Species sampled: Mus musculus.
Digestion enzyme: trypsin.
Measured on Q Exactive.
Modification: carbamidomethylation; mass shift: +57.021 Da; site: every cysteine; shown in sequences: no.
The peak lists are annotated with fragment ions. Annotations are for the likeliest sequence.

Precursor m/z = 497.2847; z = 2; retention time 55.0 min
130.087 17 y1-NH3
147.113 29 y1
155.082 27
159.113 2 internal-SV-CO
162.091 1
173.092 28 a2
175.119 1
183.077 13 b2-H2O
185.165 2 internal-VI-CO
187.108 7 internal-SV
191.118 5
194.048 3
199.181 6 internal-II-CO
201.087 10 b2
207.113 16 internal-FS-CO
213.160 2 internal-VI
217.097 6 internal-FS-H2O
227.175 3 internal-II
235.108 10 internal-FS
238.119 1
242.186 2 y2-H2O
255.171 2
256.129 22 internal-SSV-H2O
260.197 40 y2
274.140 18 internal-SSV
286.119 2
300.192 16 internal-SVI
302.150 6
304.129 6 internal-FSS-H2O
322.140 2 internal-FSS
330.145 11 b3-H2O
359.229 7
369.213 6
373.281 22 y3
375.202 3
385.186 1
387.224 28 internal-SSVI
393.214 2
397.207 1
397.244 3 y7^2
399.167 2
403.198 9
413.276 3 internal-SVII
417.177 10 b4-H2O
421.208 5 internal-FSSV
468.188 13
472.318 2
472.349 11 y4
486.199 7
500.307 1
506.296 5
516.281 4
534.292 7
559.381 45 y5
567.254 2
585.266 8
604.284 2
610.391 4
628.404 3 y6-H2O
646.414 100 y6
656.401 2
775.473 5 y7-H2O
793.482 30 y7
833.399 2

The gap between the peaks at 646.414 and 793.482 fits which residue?
Gap of 147.068 observed, consistent with residue mass 147.068 for phenylalanine (F).

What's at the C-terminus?
K, lysine.

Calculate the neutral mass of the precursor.
The neutral mass is 992.555 Da, from (m/z − 1.00728) × 2.

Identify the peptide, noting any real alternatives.
EAFSSVIIK
Probability correct: 0.99

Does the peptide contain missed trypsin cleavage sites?
No.

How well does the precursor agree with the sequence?
We calculate m/z 497.2844, so the error is +0.6 ppm.

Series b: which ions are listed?
b2.

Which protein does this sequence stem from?
Titin (Ttn, A2ASS6), residues 30420 to 30428.